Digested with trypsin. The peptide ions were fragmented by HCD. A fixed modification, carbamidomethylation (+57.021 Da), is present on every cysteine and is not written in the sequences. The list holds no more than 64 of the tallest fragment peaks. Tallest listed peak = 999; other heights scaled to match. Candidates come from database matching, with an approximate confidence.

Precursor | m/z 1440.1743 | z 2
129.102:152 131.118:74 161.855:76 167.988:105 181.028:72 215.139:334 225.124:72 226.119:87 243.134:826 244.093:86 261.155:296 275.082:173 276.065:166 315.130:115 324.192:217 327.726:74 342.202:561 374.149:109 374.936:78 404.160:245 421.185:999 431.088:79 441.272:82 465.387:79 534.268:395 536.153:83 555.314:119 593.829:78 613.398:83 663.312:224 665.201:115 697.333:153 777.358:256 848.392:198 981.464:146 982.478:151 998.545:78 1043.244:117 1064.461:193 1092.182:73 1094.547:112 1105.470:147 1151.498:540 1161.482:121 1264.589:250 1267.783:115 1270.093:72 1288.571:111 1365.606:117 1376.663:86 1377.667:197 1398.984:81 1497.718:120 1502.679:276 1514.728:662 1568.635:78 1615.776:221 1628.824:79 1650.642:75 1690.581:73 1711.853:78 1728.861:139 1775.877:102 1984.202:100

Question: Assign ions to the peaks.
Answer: 129.102 y1-H2O; 215.139 a2; 225.124 b2-H2O; 243.134 b2; 244.093 internal NE; 261.155 y2; 275.082 internal NC; 315.130 internal EAN; 324.192 b3-H2O; 342.202 b3; 374.149 internal VNC; 404.160 y3-NH3; 421.185 y3; 441.272 b4; 534.268 y4; 555.314 b5; 663.312 y5; 697.333 b6-H2O; 777.358 y6; 848.392 y7; 1064.461 y9; 1105.470 b9; 1151.498 y10; 1264.589 y11; 1365.606 b11; 1377.667 y12; 1497.718 y13-NH3; 1502.679 b12; 1514.728 y13; 1615.776 b13; 1728.861 b14

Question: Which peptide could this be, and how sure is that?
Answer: ELVVNCCTEFIHLISSEANEICNK
Certainty: near certain, 99%

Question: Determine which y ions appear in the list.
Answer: y2, y3, y4, y5, y6, y7, y9, y10, y11, y12 and y13.

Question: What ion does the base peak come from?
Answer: The peak at m/z 421.185 comes from y3, that is, the last 3 residues (CNK), charge 1+.

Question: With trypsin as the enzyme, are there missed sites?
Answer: No missed cleavages.